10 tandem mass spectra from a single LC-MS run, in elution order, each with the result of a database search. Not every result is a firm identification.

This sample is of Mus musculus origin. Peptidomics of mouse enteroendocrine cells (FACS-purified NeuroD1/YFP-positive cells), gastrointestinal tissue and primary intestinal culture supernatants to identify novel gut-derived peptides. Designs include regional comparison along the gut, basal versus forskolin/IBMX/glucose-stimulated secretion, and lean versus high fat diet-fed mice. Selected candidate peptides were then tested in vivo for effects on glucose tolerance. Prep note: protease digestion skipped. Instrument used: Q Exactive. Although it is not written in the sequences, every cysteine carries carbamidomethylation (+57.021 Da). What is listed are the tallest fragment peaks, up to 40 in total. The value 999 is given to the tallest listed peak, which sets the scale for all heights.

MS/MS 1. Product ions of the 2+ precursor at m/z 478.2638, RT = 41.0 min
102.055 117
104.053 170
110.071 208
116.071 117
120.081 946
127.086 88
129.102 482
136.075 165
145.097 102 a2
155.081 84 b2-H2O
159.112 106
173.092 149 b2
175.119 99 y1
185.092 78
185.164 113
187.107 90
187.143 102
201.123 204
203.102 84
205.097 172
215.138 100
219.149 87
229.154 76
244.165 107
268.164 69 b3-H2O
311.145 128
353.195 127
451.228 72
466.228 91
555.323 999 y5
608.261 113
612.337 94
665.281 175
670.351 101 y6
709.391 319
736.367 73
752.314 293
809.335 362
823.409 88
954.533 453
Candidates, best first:
1. ATLDPSVPR | 90%

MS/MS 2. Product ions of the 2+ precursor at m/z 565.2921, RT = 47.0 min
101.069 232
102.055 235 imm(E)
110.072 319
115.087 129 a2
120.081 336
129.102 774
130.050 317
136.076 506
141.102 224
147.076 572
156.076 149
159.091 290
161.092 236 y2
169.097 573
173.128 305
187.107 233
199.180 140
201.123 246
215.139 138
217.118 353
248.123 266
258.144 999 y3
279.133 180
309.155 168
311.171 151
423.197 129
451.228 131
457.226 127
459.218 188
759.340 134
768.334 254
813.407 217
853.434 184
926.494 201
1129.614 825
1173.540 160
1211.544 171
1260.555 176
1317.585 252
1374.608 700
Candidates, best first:
1. AAISDSVVEPAA | 60%

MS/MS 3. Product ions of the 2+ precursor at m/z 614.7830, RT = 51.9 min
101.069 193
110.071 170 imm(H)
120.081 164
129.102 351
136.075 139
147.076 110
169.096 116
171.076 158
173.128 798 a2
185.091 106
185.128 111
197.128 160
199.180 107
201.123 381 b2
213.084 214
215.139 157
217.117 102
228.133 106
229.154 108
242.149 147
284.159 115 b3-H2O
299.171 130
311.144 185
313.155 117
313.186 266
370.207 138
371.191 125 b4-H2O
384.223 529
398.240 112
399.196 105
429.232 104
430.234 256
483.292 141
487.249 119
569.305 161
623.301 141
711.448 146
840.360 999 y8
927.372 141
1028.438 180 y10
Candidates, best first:
1. SITSPGDWTAGH | 60%

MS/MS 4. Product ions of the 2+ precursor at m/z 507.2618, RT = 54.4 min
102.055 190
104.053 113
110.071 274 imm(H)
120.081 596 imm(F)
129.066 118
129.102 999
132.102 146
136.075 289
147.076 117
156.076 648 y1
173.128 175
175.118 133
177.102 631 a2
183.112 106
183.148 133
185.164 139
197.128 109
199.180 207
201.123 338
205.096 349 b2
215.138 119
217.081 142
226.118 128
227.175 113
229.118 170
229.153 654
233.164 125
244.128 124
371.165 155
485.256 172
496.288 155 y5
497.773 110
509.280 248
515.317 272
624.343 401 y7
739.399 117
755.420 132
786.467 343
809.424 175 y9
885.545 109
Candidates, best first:
1. GFGQGAGALVH | 90%

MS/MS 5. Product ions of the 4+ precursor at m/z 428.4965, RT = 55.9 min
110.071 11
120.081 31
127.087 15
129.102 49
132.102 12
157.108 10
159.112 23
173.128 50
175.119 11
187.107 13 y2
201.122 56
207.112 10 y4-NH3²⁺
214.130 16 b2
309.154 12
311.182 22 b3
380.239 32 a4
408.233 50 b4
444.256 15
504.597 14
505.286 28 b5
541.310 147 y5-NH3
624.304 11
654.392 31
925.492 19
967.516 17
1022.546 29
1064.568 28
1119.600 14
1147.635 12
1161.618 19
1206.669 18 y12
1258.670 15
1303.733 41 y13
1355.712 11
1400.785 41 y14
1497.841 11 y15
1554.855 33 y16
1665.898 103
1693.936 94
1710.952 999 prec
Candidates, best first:
1. RGPPPRSGGPPPKRSAP | 90%

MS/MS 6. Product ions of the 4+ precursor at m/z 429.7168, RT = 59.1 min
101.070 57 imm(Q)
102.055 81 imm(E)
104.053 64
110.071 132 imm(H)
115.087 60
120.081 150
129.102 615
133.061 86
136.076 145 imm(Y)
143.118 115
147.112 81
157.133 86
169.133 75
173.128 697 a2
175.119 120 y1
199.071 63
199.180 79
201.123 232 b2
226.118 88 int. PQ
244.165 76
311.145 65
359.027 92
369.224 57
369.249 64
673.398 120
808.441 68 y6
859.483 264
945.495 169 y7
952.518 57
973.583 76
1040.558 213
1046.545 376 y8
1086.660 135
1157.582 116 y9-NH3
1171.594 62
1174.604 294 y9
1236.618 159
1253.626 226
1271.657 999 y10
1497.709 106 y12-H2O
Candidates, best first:
1. SLEDPQTHSNRIYR | 99%

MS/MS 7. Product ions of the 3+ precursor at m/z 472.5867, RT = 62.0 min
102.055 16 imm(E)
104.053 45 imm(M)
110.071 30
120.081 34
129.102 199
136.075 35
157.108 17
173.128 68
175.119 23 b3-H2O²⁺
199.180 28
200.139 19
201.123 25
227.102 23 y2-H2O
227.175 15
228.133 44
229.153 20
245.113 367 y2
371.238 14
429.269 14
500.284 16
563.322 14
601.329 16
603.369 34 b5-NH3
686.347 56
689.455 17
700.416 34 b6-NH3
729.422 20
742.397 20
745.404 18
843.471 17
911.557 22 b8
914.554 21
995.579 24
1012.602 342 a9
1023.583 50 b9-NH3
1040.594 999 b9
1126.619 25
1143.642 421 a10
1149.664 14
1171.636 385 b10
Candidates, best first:
1. RLPRPPPPEMPE | 90%

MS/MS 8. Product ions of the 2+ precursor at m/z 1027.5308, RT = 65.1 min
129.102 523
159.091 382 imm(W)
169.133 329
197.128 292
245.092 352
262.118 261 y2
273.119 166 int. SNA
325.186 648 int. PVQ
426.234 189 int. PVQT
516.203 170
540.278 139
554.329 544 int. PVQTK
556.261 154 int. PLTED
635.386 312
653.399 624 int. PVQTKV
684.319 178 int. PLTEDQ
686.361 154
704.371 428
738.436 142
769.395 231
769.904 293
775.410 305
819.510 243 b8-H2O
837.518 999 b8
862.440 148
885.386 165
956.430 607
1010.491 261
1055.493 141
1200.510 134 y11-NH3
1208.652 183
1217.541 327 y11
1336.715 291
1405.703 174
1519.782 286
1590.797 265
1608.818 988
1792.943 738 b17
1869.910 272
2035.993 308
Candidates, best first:
1. LAPVQTKVPLTEDQSNAWG | 60%

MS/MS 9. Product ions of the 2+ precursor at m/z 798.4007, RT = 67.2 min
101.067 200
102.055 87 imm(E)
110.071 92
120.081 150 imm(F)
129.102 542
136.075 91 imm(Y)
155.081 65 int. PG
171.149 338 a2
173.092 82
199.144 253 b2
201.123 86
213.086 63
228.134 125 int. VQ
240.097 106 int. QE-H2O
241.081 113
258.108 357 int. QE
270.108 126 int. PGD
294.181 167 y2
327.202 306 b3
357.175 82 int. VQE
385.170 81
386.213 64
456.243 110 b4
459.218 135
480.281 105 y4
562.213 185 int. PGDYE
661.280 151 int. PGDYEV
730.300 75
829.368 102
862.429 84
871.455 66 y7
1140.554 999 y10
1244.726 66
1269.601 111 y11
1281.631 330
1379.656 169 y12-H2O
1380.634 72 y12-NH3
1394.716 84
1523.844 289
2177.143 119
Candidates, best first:
1. VVQEPGDYEVSVKF | 90%

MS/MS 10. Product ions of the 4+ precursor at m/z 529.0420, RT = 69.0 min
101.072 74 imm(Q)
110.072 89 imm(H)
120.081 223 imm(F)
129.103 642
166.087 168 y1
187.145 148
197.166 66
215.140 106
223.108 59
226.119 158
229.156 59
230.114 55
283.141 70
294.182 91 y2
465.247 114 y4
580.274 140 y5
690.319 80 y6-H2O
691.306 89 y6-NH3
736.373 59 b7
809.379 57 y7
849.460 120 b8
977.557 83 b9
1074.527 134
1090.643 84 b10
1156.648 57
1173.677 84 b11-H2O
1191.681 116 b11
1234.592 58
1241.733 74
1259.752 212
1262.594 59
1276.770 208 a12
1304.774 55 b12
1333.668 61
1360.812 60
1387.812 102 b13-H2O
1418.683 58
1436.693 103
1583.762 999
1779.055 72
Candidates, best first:
1. KLGAHDNLKLTITQDGNKF | 99%